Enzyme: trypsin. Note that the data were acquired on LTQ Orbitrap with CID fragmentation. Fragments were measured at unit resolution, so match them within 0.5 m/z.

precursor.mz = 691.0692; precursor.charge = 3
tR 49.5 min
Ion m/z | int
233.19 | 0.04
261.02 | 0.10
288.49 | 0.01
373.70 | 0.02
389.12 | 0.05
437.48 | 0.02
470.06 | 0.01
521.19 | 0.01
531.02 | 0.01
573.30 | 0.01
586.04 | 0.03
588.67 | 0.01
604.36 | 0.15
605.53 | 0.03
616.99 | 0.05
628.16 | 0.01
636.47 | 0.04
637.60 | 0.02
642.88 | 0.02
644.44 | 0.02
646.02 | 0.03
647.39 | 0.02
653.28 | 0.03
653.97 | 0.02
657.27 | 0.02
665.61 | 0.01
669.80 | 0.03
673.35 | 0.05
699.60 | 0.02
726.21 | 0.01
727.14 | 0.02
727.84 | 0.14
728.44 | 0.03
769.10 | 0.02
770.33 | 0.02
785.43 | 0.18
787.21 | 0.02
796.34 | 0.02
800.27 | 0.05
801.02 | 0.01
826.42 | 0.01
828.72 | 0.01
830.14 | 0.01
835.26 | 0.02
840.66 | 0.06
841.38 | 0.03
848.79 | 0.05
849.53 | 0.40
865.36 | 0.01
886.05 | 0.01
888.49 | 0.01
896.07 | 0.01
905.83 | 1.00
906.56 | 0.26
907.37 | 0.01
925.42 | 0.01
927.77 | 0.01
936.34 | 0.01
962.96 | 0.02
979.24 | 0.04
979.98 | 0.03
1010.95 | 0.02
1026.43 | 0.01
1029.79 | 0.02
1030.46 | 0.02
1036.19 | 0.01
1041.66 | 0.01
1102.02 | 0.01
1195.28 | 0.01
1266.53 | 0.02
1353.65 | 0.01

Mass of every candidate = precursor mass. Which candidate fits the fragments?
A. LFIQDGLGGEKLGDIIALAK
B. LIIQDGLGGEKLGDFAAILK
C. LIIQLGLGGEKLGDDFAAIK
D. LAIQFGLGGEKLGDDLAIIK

Choose A, LFIQDGLGGEKLGDIIALAK. b and y ions that find a matching peak: 20 for A, 7 for B, 6 for C and 10 for D.

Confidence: near certain
Peak labels: 905.83 (y18^2) | 849.53 (y17^2) | 785.43 (y16^2) | 604.36 (y18^3) | 727.84 (y15^2) | 261.02 (b2) | 616.99 (b5) | 800.27 (y8) | 979.24 (y19^2) | 233.19 (a2) | 636.47 (b12^2) | 653.28 (y19^3) | 586.04 (y11^2) | 699.60 (y14^2) | 1030.46 (b10) | 962.96 (b19^2) | 642.88 (y13^2)